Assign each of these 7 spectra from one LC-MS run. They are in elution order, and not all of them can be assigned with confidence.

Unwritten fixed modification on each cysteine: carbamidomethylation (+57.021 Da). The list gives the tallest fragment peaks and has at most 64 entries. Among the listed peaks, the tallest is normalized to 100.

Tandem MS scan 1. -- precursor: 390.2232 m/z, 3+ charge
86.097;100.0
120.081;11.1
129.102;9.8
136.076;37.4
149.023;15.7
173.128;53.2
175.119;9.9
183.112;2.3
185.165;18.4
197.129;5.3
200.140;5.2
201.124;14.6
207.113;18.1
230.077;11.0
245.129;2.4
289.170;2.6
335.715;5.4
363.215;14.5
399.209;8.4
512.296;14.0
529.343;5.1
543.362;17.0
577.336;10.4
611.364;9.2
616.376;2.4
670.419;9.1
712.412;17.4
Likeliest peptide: LDNLTVIHSR selected as M+1 (prob. 0.99)
Elemental formula: C50H86N16O16 | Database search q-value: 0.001 | Species: Pseudomonas putida | Neutral mass: 1167.648 Da (M+1 peak)
Assigned peaks:
86.10	imm. L/I
712.41	y6
201.12	a2
512.30	y4
230.08	internal DN
175.12	y1
611.36	y5
399.21	y3

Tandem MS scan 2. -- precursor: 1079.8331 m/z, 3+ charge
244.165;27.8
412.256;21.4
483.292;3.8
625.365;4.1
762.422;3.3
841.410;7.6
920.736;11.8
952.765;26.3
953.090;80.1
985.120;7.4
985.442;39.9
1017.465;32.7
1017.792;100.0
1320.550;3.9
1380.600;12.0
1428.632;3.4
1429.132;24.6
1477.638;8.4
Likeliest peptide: LAPPPPPEPEPEEDDDEQFDDLHAAAPAPK selected as M+3 (prob. 0.50); or LAPPPPPEPEPEEDDDEQ[Deamidated]FDDLHAAAPAPK selected as M+2 (prob. 0.10); or none of these (prob. 0.40)
Neutral mass: 3236.477 Da (M+3 peak)
Assigned peaks, taking the likeliest candidate:
244.17	y2
1429.13	y26 2+ isotope
412.26	y4
625.37	y7
483.29	y5
1428.63	y26 2+
762.42	y8

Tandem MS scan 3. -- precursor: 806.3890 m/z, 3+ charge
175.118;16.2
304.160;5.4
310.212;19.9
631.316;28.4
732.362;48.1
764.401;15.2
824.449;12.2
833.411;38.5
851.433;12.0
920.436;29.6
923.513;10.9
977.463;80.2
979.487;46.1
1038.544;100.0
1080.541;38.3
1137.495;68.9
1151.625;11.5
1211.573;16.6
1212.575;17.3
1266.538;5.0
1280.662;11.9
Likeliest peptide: IPLVQN[Deamidated]GTVDLECGSTTNNVER (prob. 0.90); or IPLVQ[Deamidated]NGTVDLECGSTTNNVER (prob. 0.05)
Elemental formula: C99H165N29O39S | Species: Pseudomonas putida | Neutral mass: 2416.145 Da
Assigned peaks, taking the likeliest candidate:
1038.54	b10
977.46	y9
1137.50	y10
732.36	y6
833.41	y7
920.44	y8
631.32	y5
310.21	internal PLV
175.12	y1
824.45	b8
1280.66	b12
1151.63	b11
923.51	b9
304.16	y2
1266.54	y11

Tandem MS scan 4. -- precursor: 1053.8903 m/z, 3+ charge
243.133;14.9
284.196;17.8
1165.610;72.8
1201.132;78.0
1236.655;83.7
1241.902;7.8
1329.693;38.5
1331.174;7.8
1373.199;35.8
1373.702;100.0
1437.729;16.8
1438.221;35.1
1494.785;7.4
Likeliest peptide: AVLESWAAGEWFTSRPAIADKYTLTVFK selected as M+2 (prob. 0.60); or none of these (prob. 0.40)
Neutral mass: 3158.649 Da (M+2 peak)
Assigned peaks:
1373.70	y24 2+ isotope
1236.66	y22 2+
1201.13	y21 2+
1165.61	y20 2+
1329.69	y23 2+
1373.20	y24 2+
1438.22	y25 2+ isotope
284.20	b3
1437.73	y25 2+
243.13	internal LE

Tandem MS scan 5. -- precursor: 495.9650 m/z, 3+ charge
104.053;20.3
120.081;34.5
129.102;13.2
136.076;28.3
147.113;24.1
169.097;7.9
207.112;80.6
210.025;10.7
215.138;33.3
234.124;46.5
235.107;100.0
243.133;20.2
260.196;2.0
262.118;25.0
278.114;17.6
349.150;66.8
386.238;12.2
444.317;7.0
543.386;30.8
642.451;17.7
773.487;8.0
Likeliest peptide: LELTPGTMVVALLK selected as M+1 (prob. 0.99)
Elemental formula: C68H121N15O19S | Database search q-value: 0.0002 | Species: Pseudomonas putida | Neutral mass: 1484.873 Da (M+1 peak)
Assigned peaks:
215.14	a2
543.39	y5
147.11	y1
104.05	imm. M
243.13	b2
642.45	y6
129.10	y1-H2O
773.49	y7
444.32	y4
260.20	y2

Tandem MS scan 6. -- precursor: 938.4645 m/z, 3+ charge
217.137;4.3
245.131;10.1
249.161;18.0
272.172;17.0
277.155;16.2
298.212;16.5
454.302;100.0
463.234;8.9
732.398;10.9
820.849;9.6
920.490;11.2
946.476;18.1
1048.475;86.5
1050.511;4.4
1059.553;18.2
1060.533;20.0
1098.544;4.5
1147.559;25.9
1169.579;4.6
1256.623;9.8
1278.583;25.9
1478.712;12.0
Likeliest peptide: LYWLSTGAYTTSYSAVEFN[Deamidated]GFPPLK (prob. 0.55); or none of these (prob. 0.45)
Neutral mass: 2812.372 Da
Assigned peaks:
454.30	y4
249.16	a2
277.16	b2
920.49	y8
463.23	b3

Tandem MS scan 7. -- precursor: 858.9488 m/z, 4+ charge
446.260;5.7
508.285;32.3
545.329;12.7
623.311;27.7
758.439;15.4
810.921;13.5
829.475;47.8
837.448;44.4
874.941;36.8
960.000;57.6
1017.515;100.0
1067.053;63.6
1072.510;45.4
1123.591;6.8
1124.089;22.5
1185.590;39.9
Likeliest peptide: VGTTGEEVDLALLVDGLQAEREQGITIDVAYR selected as M+2 (prob. 0.65); or VGTTGEDIDLALLVDGLQAEREQGITIDVAYR selected as M+2 (prob. 0.25)
Neutral mass: 3431.766 Da (M+2 peak)
Assigned peaks, taking the likeliest candidate:
1017.52	y18 2+
1067.05	y19 2+
960.00	y17 2+
1072.51	b11
837.45	y7
1185.59	b12
874.94	y15 2+
508.29	y4
623.31	y5
1124.09	y20 2+ isotope
810.92	y14 2+
1123.59	y20 2+

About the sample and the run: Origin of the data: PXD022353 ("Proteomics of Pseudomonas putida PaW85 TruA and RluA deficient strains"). The biological material was derived from Pseudomonas putida KT2440. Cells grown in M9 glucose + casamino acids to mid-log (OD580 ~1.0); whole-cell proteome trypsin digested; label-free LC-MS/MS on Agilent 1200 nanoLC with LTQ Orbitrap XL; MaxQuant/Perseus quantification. Digestion protease: trypsin. Spectrometer: LTQ Orbitrap XL.